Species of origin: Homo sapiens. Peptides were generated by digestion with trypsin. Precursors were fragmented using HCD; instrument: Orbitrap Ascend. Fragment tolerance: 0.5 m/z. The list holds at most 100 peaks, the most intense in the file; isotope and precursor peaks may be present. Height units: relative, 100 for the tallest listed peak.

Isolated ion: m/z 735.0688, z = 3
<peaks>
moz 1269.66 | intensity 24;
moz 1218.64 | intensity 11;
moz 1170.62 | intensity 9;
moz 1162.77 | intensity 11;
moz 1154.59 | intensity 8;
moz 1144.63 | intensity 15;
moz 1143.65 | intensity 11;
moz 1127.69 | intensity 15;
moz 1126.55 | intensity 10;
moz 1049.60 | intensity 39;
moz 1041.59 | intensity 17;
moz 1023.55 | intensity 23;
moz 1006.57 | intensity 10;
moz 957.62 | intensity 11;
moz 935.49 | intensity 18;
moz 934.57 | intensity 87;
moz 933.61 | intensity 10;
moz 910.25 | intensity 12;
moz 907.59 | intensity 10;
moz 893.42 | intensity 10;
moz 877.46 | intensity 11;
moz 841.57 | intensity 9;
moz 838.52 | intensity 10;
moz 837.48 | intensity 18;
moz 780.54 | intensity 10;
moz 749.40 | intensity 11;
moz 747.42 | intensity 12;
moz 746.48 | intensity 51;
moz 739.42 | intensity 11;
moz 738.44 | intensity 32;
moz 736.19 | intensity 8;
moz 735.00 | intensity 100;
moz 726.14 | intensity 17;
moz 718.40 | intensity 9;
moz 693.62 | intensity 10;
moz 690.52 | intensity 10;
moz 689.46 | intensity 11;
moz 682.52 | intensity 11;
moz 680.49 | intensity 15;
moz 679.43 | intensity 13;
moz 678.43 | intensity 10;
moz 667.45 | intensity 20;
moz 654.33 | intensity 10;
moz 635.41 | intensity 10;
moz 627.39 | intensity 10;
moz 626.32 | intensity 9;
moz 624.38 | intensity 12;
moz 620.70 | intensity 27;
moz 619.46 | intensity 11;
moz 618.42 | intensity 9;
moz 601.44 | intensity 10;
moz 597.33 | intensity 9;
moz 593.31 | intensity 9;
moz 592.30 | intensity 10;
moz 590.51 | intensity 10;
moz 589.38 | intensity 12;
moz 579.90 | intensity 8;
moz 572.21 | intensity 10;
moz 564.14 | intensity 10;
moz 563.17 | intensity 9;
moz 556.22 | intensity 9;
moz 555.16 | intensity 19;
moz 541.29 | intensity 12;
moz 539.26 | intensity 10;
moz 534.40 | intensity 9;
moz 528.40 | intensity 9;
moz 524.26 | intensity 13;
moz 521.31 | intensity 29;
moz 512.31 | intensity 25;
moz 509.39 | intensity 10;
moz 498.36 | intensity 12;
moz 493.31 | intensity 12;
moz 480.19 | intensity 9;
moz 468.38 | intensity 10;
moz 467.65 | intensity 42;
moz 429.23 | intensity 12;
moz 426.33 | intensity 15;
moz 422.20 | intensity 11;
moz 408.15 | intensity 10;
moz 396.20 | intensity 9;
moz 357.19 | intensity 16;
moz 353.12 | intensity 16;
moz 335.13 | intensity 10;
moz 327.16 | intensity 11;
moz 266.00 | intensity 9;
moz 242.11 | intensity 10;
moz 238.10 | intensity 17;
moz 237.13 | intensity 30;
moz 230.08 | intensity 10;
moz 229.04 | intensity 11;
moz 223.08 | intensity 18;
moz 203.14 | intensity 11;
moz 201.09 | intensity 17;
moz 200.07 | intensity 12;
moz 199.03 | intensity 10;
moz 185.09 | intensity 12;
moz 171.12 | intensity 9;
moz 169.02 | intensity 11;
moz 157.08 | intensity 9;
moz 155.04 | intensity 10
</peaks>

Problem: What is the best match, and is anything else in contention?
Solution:
1. LAQAHPAGPPTLDPVNDLQLK(+8.01), probability 0.99

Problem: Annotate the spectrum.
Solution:
- b2, 185.09
- y3, 396.20
- b9^2+, 422.20
- y8^2+, 467.65
- a5, 493.31
- y4, 509.39
- b5 or b11^2+, 521.31
- b6, 618.42
- y5, 624.38
- b13^2+, 635.41
- b7, 689.46
- a8, 718.40
- y6, 738.44
- y6 iso1, 739.42
- b8, 746.48
- b8 iso1, 747.42
- y7, 837.48
- y7 iso1, 838.52
- y8, 934.57
- y8 iso1, 935.49
- b11-H2O, 1023.55
- b11, 1041.59
- y9, 1049.60
- b12, 1154.59
- y10, 1162.77
- b13, 1269.66

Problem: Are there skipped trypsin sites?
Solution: It has none.